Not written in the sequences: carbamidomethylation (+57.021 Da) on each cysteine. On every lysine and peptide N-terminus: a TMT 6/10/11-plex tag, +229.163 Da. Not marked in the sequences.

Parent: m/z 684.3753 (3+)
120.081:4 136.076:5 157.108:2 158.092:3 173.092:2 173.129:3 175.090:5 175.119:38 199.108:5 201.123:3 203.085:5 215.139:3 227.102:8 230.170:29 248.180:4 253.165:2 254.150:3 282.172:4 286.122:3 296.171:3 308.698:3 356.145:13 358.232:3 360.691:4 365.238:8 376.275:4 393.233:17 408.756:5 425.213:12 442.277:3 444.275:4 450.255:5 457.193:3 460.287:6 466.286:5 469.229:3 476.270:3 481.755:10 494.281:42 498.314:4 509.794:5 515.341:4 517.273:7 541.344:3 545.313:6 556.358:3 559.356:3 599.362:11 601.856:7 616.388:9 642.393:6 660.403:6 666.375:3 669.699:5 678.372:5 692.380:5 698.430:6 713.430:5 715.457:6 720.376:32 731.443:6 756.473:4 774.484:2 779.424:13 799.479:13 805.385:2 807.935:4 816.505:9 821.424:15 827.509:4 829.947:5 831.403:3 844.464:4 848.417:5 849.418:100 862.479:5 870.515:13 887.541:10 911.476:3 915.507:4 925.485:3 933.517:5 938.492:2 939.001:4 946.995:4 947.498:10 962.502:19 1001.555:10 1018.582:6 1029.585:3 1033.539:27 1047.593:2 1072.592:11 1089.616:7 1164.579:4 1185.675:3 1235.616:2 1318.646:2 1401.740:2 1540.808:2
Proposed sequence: YTPEEIAMATVTALRR - 99%
Mods: only the fixed ones
Chemical formula: C87[13C]4H152N23[15N]O27S
Calculated mass: 2050.1084 Da
Explained intensity: 77%
Cleavages seen: 12 of 15
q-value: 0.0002
Observed mass: 2050.104 Da
Fragment matches:
- imm(Y), 136.076
- y1-H2O, 157.108
- y1-NH3, 158.092
- int. AT, 173.092
- int. TV-CO, 173.129
- int. AM-CO, 175.090
- y1, 175.119
- int. TP, 199.108
- int. TV, 201.123
- int. AM, 203.085
- int. PE, 227.102
- intact tag, 230.170
- y5^2+, 308.698
- int. PEE, 356.145
- y6^2+, 358.232
- a1, 365.238
- b1, 393.233
- y7^2+, 408.756
- int. TALR, 442.277
- y8^2+, 444.275
- int. TPEE, 457.193
- a2, 466.286
- int. PEEI, 469.229
- b2-H2O, 476.270
- b2, 494.281
- y4-NH3, 498.314
- y9^2+, 509.794
- y4, 515.341
- y10^2+, 545.313
- y5-NH3, 599.362
- y11^2+, 601.856
- y5, 616.388
- y12^2+, 666.375
- prec-H2O^3+, 678.372
- a4, 692.380
- y6-NH3, 698.430
- y6, 715.457
- b4, 720.376
- y14^2+, 779.424
- y7-NH3, 799.479
- y7, 816.505
- a5, 821.424
- y15^2+, 829.947
- b5-H2O, 831.403
- b5, 849.418
- y8-NH3, 870.515
- y8, 887.541
- b15^2+, 939.001
- b6, 962.502
- y9-NH3, 1001.555
- y9, 1018.582
- b7, 1033.539
- y10-NH3, 1072.592
- y10, 1089.616
- b8, 1164.579
- y11-NH3, 1185.675
- b9, 1235.616
- b10-H2O, 1318.646
- y14-NH3, 1540.808

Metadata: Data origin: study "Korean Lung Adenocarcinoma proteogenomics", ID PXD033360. The sample under study is from Homo sapiens. Conditions of this sample: material: lung tissue; clinical group: never-smoker lung adenocarcinoma without EGFR or ALK alteration; extract: tryptic peptides, high-pH reversed-phase fraction, global proteome; fraction: 13. The protease here was trypsin. Mass spectrometer: Q Exactive. Fragmentation method: HCD.